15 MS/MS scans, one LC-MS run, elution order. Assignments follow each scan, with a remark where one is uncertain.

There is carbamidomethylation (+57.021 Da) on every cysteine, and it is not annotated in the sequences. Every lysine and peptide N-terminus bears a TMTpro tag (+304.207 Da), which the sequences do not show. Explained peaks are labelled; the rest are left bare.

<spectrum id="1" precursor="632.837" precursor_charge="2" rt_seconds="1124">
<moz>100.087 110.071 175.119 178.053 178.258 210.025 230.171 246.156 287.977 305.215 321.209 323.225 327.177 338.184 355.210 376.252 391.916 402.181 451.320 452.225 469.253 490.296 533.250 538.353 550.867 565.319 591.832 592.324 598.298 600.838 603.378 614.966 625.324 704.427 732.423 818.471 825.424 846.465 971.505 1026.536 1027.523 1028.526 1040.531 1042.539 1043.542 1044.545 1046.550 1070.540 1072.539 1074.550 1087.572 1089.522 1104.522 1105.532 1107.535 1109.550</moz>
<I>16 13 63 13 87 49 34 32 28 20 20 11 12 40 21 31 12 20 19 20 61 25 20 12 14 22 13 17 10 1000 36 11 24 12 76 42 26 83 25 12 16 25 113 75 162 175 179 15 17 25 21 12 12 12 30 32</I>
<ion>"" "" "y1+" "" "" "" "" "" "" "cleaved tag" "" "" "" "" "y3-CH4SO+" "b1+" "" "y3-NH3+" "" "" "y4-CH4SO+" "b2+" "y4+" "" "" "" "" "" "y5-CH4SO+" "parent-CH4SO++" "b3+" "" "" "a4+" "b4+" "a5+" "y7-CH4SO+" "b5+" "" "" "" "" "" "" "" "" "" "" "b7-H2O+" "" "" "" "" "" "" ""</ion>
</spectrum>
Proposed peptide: ANLENPM(ox)R - 0.90
Molecular formula: C46[13C]7H90N14[15N]2O17S
Theoretical neutral mass: 1263.6566 Da
Explained intensity: 52%
Bond coverage: 6 of 7

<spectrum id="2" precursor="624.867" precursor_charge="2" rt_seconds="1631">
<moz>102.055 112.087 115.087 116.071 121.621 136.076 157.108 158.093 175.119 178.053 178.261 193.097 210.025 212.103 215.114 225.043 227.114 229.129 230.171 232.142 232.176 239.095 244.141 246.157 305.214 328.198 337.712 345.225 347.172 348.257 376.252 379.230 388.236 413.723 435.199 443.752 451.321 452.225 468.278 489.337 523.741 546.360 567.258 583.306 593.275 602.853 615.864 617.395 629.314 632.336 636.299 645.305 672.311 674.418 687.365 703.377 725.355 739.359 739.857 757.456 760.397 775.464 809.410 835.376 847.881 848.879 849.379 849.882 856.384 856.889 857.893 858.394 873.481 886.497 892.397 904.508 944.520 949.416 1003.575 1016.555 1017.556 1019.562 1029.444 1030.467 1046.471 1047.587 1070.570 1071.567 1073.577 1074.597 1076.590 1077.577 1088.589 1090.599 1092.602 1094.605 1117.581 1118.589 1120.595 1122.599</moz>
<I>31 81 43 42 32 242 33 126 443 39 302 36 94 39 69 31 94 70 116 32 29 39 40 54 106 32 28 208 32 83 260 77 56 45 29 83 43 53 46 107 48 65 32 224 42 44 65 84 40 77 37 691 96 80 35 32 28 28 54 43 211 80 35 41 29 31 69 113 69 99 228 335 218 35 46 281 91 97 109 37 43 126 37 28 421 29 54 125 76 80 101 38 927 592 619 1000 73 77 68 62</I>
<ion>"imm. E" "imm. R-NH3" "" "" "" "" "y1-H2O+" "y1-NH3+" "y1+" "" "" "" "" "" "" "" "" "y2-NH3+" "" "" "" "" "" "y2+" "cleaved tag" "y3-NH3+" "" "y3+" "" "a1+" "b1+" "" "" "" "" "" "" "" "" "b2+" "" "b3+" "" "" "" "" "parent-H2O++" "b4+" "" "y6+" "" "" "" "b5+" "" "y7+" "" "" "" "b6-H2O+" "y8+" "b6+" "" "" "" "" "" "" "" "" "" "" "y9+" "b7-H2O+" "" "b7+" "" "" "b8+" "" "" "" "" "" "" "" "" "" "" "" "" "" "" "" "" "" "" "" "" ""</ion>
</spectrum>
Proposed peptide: ALGAGTEVAR - 0.99
Molecular formula: C47[13C]7H94N14[15N]2O17
Theoretical neutral mass: 1247.7158 Da
Explained intensity: 25%
Bond coverage: 9 of 9

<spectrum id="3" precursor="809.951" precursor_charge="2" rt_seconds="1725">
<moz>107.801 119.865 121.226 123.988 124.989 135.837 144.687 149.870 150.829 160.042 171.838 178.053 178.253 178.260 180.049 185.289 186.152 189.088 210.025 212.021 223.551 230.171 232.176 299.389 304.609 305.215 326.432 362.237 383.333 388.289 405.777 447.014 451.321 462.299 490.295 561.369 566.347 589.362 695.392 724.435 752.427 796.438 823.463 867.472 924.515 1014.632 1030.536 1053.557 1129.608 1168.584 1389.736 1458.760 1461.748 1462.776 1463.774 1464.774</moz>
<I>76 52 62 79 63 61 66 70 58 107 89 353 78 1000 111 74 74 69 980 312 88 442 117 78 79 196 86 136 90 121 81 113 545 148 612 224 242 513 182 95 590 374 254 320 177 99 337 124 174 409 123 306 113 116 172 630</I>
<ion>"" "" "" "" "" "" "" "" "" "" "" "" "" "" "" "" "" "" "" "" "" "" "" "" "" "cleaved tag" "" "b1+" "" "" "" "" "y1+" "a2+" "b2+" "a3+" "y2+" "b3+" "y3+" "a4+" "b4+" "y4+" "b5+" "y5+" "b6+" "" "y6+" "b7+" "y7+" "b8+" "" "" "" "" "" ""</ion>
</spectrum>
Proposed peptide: GQVYATEDK - 0.99
Molecular formula: C59[13C]14H117N13[15N]4O23
Theoretical neutral mass: 1617.8859 Da
Explained intensity: 46%
Bond coverage: 8 of 8

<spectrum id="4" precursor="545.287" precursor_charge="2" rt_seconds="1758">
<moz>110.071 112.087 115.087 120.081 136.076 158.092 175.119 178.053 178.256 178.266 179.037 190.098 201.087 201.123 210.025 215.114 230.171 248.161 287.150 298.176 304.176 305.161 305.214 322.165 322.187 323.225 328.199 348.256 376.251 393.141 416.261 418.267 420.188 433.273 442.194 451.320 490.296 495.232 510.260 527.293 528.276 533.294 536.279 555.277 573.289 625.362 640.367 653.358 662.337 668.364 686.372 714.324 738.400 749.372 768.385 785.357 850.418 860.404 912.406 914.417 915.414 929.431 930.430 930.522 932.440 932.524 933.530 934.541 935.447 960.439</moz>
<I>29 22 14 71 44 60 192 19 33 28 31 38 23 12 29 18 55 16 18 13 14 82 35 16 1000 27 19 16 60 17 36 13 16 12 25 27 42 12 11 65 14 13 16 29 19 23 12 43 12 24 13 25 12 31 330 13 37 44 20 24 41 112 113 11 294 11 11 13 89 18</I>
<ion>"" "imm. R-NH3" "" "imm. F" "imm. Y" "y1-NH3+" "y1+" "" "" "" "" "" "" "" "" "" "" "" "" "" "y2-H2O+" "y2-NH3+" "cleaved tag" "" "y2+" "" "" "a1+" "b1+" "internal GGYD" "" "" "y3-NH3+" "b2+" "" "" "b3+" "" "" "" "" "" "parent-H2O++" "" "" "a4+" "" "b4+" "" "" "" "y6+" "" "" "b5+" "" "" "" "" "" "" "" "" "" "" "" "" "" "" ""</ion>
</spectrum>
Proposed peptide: AGGYDFR - 0.98
Molecular formula: C43[13C]7H73N11[15N]2O14
Theoretical neutral mass: 1088.5575 Da
Explained intensity: 56%
Bond coverage: 6 of 6

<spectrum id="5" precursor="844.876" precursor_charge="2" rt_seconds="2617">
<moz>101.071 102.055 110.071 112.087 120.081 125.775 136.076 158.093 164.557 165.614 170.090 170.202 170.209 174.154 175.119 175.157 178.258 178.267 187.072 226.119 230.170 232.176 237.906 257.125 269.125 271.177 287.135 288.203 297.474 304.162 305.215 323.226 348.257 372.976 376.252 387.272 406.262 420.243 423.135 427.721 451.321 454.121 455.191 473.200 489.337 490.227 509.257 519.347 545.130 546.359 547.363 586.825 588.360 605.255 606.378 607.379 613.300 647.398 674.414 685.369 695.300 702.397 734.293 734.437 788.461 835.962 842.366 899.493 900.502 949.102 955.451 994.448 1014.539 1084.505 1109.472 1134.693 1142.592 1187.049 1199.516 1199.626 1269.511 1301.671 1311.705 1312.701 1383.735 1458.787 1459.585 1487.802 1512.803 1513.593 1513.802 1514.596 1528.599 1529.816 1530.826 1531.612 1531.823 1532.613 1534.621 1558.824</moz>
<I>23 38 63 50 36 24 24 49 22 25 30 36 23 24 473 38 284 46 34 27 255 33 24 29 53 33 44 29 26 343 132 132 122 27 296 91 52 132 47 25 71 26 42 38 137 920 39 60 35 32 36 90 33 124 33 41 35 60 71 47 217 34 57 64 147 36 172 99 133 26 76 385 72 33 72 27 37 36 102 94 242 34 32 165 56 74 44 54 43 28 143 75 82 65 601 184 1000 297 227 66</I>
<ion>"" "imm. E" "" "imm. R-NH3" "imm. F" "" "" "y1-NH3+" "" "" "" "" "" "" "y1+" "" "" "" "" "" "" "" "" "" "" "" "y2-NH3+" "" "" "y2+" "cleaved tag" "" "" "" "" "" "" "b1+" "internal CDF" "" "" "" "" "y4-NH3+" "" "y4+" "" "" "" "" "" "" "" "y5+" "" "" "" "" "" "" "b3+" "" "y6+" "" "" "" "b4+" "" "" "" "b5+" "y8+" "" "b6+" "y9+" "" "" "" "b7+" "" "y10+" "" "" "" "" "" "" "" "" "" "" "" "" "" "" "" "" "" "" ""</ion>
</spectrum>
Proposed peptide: DCDFLEDGEER - 0.99
Molecular formula: C63[13C]7H106N16[15N]2O28S
Theoretical neutral mass: 1687.7320 Da
Explained intensity: 35%
Bond coverage: 9 of 10

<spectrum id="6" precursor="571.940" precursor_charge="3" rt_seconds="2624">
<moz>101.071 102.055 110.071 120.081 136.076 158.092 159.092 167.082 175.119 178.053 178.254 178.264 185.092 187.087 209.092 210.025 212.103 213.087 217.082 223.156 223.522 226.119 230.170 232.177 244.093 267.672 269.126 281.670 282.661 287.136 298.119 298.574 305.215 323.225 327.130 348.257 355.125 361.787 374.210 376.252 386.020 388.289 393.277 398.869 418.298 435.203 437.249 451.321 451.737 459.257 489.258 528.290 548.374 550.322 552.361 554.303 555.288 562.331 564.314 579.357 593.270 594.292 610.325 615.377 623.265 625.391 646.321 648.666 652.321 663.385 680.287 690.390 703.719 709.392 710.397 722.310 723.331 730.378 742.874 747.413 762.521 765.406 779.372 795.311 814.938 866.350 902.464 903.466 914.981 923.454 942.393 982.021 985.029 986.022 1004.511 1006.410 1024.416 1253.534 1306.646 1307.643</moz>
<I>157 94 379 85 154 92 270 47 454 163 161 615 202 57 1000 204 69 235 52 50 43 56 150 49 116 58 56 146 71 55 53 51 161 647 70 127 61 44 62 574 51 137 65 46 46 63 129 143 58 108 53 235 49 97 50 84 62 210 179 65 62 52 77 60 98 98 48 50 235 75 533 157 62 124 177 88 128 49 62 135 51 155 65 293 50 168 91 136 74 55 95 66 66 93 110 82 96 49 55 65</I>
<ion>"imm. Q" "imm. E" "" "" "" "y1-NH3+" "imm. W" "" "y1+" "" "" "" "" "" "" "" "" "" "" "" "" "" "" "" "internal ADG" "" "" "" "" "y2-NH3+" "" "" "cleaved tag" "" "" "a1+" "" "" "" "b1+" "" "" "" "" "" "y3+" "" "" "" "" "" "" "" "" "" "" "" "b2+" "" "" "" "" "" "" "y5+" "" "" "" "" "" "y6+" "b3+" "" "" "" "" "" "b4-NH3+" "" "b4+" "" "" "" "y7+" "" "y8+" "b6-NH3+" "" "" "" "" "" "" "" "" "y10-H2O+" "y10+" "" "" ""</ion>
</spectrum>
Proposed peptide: AWQGTADGGMMER - 0.99
Molecular formula: C65[13C]7H113N19[15N]2O23S2
Theoretical neutral mass: 1712.7935 Da
Explained intensity: 30%
Bond coverage: 10 of 12

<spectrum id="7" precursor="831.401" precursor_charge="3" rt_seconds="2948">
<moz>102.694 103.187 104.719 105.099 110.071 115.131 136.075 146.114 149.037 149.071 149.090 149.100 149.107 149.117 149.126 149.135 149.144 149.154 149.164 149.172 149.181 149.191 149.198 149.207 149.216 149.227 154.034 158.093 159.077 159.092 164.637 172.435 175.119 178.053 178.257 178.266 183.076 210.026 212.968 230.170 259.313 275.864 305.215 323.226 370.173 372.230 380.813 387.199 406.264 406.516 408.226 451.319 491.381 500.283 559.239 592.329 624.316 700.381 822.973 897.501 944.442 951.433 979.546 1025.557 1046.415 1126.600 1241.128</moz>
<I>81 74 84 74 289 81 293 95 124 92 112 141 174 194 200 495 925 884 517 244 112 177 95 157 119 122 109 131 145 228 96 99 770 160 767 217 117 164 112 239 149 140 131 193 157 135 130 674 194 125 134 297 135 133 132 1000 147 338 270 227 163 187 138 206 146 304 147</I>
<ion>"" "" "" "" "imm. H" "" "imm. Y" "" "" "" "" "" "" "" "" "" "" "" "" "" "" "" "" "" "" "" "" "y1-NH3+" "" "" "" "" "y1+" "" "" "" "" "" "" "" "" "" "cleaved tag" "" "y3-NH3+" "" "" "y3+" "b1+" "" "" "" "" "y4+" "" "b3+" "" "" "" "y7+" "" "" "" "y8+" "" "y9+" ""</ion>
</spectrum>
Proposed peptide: TADPCCYGHTQFHLIPDR - 0.90
Molecular formula: C102[13C]7H163N29[15N]2O32S2
Theoretical neutral mass: 2491.1697 Da
Explained intensity: 29%
Bond coverage: 8 of 17

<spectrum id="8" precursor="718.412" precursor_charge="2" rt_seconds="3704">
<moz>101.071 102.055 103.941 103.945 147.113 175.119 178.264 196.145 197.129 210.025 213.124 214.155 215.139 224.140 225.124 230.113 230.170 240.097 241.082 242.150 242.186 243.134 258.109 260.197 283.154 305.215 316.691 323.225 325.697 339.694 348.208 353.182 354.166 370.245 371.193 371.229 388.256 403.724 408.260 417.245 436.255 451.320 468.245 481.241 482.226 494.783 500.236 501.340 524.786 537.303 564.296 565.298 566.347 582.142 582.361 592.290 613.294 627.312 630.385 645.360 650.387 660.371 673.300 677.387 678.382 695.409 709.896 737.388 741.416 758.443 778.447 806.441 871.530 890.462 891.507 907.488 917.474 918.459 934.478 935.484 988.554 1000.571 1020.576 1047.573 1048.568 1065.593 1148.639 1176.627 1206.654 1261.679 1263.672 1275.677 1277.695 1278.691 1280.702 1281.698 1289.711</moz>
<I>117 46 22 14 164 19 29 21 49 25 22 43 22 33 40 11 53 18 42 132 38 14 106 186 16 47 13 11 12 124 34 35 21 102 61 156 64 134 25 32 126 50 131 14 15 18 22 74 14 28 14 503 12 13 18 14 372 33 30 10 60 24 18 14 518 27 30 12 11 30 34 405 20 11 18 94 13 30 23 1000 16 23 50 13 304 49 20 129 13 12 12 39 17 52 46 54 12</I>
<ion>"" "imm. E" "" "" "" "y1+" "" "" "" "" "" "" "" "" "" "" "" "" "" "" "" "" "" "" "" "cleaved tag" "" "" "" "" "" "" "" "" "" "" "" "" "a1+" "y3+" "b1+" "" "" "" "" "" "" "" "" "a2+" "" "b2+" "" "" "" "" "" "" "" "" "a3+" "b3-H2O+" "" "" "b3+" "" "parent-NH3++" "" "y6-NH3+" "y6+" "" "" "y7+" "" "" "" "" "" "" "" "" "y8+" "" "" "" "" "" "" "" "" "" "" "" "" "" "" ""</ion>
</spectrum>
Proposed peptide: MELEIVELR - 0.75

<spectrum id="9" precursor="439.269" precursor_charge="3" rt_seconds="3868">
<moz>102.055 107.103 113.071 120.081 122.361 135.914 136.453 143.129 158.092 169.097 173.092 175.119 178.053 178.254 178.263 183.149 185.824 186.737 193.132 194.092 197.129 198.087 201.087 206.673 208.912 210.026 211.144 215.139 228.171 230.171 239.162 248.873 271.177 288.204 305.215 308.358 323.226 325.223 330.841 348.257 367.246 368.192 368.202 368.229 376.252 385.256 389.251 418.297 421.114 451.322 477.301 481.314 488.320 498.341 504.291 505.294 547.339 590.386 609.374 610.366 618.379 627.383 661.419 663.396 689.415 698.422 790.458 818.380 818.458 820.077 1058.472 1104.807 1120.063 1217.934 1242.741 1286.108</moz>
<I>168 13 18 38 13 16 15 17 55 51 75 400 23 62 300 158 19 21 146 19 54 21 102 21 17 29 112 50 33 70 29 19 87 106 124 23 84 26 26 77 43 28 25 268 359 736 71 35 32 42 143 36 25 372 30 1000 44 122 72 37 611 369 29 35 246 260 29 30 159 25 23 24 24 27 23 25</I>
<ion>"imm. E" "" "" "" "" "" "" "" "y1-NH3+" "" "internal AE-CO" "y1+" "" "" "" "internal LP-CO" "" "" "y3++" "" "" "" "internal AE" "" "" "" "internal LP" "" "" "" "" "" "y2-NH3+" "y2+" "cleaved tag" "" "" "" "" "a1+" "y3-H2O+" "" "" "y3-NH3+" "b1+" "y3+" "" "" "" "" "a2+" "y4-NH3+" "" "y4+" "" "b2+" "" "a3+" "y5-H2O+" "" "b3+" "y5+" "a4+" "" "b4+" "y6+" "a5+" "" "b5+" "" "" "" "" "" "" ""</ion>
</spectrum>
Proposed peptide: AELAELPLR - 0.99
Molecular formula: C53[13C]7H103N13[15N]2O17
Theoretical neutral mass: 1314.7832 Da
Explained intensity: 79%
Bond coverage: 8 of 8

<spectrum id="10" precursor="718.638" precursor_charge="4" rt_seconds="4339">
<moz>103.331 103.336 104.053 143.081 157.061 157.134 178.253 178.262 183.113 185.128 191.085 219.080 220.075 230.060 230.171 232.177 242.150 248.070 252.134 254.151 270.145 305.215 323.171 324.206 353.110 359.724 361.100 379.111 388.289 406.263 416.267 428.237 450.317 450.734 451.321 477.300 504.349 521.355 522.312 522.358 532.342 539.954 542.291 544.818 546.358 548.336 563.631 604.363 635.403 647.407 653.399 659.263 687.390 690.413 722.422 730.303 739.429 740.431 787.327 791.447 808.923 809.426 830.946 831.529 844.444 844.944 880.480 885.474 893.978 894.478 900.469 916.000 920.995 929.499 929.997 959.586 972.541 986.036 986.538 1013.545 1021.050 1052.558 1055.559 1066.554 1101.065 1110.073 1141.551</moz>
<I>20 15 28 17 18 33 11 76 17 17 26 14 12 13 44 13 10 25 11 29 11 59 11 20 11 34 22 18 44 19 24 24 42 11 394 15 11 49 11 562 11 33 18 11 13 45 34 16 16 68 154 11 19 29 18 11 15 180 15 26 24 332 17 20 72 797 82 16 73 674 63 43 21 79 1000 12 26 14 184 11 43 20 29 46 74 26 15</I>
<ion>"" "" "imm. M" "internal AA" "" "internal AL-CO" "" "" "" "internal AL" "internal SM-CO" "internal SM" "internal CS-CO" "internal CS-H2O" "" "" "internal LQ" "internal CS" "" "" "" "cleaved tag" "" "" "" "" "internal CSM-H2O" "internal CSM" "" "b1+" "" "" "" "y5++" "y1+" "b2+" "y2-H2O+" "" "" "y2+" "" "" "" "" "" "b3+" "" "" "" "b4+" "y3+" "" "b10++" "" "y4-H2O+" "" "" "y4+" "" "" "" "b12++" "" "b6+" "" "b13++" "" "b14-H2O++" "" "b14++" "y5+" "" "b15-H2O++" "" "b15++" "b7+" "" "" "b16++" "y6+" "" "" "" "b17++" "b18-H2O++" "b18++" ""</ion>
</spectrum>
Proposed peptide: TAAVALQEEREDAVALCSMAK - 0.99
Molecular formula: C109[13C]14H209N29[15N]4O40S2
Theoretical neutral mass: 2870.5127 Da
Explained intensity: 79%
Bond coverage: 16 of 20

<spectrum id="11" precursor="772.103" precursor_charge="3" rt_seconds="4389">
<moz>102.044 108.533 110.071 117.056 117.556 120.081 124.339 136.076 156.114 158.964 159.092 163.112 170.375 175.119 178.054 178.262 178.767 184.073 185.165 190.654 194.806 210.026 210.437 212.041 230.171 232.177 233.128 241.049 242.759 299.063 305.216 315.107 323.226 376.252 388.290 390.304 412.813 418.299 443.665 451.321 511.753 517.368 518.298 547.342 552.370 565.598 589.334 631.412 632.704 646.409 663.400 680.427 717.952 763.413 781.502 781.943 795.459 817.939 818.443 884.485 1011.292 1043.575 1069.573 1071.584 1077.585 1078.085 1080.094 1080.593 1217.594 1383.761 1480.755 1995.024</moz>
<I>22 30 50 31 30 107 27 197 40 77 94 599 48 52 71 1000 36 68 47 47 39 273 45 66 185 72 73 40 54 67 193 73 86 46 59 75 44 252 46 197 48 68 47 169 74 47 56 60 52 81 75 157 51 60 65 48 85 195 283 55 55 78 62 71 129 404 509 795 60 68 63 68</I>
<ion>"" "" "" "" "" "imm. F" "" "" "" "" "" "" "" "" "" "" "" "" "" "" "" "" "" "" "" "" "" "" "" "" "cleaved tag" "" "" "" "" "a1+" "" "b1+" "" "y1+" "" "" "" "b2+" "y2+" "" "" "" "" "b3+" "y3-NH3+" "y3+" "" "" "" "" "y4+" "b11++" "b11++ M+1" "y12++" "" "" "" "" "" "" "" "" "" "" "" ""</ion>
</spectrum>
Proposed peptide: LEVQAFERIEDQTK - 0.99
Molecular formula: C90[13C]14H170N22[15N]4O32
Theoretical neutral mass: 2313.2826 Da
Explained intensity: 23%
Bond coverage: 7 of 13

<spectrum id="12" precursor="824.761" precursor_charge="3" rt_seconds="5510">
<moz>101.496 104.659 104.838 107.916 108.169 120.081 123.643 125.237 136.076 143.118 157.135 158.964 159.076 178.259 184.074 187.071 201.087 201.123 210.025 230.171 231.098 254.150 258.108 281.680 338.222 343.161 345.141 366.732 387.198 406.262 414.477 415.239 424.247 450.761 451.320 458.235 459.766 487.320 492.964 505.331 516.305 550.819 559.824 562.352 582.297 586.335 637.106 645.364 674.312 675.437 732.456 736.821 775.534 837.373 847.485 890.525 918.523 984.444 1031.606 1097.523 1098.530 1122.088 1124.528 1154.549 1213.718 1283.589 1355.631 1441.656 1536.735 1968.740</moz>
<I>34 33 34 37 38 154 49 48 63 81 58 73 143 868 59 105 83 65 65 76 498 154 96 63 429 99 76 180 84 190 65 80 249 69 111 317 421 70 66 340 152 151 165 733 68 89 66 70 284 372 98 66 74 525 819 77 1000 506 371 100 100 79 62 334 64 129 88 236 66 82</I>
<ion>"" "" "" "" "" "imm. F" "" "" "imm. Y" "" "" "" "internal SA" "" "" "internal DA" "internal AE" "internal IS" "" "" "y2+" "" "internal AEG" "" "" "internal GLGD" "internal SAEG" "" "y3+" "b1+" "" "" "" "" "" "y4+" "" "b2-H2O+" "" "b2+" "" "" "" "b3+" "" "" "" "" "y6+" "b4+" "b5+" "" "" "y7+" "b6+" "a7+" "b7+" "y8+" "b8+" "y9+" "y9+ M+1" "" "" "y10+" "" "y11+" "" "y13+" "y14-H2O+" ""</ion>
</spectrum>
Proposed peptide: TVGLGDAISAEGLFYSEARPD - 0.99
Molecular formula: C103[13C]7H171N25[15N]2O37
Theoretical neutral mass: 2471.2505 Da
Explained intensity: 63%
Bond coverage: 17 of 20

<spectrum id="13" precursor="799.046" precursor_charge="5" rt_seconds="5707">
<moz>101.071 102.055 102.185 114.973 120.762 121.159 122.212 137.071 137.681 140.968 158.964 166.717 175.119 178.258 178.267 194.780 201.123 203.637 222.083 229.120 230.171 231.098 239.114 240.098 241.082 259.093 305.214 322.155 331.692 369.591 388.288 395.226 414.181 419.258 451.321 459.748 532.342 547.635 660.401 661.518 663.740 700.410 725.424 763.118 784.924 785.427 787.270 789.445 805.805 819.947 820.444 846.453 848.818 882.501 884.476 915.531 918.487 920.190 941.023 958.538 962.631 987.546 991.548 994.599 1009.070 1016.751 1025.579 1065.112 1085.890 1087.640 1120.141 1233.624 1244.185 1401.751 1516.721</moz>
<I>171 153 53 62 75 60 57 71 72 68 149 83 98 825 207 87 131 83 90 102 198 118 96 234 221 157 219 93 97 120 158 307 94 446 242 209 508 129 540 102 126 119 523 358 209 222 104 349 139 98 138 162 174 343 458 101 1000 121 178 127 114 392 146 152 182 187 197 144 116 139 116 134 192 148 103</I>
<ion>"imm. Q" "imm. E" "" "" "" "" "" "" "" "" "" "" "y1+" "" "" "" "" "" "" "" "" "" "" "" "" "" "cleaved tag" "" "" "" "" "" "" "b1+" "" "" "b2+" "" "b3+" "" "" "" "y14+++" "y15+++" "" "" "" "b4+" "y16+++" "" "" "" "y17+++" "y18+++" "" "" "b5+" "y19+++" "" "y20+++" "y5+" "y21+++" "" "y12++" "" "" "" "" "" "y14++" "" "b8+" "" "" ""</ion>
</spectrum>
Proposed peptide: NLQEEISDLTEQLGEGGKNVHELEKIR - 0.99
Molecular formula: C154[13C]21H291N41[15N]6O57
Theoretical neutral mass: 3990.1844 Da
Explained intensity: 43%
Bond coverage: 16 of 26

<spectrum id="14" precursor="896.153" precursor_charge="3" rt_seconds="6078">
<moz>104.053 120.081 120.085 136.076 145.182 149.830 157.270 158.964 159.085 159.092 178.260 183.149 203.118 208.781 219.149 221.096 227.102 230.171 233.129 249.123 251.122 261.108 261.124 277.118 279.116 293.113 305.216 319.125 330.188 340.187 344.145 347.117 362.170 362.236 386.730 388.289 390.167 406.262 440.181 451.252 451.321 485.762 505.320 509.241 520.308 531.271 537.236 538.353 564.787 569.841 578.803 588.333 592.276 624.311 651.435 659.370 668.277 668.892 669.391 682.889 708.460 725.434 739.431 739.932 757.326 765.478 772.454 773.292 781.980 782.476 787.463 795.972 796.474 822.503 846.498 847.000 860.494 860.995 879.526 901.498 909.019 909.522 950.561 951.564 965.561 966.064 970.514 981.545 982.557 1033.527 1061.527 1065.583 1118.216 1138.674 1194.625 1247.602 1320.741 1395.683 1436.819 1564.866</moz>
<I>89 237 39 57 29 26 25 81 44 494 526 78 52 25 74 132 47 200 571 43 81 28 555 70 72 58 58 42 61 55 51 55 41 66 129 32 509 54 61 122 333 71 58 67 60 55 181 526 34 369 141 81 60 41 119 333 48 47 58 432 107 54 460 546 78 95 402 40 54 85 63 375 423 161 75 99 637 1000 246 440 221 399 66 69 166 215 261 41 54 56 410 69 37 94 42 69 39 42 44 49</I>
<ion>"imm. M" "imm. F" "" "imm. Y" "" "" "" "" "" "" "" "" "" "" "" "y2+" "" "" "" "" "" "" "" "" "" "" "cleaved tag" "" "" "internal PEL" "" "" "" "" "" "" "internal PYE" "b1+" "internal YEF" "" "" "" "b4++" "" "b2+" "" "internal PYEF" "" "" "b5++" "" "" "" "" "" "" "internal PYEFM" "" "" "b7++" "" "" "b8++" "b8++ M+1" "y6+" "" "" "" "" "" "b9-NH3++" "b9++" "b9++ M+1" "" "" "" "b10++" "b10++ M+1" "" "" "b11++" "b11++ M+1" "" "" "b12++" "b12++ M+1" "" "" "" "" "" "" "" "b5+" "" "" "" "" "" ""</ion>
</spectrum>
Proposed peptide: TNGKEPELLEPIPYEFMA - 0.99
Molecular formula: C111[13C]14H194N22[15N]4O36S
Theoretical neutral mass: 2685.4221 Da
Explained intensity: 44%
Bond coverage: 11 of 17

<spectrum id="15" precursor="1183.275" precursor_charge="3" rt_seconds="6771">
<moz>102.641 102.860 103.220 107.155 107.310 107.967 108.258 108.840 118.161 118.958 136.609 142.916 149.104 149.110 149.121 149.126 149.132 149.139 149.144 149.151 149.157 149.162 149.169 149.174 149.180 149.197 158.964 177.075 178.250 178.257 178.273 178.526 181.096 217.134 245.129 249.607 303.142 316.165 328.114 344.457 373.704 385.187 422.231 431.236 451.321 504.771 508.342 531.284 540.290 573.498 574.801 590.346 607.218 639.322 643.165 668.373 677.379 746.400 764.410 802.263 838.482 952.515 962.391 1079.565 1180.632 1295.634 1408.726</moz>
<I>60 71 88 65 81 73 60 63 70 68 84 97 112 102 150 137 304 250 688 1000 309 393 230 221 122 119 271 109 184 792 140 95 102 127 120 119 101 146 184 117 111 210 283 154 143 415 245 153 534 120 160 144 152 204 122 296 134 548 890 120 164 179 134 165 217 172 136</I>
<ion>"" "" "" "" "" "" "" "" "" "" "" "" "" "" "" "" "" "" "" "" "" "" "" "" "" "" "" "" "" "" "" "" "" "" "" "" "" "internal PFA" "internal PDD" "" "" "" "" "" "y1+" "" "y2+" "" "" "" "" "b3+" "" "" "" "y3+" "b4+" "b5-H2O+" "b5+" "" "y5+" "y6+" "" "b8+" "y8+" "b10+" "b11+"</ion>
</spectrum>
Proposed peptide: VADSSPFASELLIPDDCFVLDNGLCGK - 0.90
Molecular formula: C144[13C]14H249N33[15N]4O50S2
Theoretical neutral mass: 3546.7872 Da
Explained intensity: 27%
Bond coverage: 12 of 26

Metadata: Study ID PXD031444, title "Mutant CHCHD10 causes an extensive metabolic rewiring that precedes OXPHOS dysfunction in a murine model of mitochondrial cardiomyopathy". Taxonomy: Mus musculus. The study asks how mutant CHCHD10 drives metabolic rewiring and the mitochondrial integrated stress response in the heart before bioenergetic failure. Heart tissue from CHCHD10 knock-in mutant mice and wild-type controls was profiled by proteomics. Conditions of this sample: material: heart. Enzymatic digestion was performed using trypsin. The instrument was Orbitrap Fusion Lumos, and the fragmentation method was HCD.